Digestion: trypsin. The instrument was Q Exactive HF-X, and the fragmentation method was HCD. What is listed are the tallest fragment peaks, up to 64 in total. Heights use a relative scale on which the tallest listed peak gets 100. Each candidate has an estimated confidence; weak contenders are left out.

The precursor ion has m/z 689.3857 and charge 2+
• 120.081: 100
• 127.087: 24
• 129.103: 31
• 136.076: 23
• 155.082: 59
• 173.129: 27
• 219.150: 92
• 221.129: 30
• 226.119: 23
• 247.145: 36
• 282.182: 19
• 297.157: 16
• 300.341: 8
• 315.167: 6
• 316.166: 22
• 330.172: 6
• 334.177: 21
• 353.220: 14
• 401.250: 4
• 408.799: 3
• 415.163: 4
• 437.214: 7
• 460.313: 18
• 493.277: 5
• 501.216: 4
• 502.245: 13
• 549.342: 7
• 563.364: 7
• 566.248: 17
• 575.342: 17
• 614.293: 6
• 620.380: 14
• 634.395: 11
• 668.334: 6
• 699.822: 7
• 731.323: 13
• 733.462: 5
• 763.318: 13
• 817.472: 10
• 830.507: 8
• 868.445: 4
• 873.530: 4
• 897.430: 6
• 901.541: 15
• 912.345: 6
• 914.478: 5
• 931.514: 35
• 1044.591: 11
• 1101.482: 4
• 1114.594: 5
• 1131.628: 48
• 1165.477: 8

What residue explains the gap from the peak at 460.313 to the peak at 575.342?
The gap amounts to 115.029; the matching residue is aspartate (D) at residue mass 115.027.

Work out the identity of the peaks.
  460.313 y4
  575.342 y5 +D
  817.472 y7 +EI
  931.514 y8 +N
  1044.591 y9 +L
  1131.628 y10 +S
  247.145 b2 +VF
  334.177 b3 +S
  129.103 y1-H2O
  914.478 y8-NH3
  316.166 b3-H2O
  1114.594 b10-H2O
  219.150 a2
  297.157 internal-SLN-H2O
  315.167 internal-SLN
  120.081 imm(F)

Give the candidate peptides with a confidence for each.
VFSLNEIDTLVK
ID confidence: near certain, 99%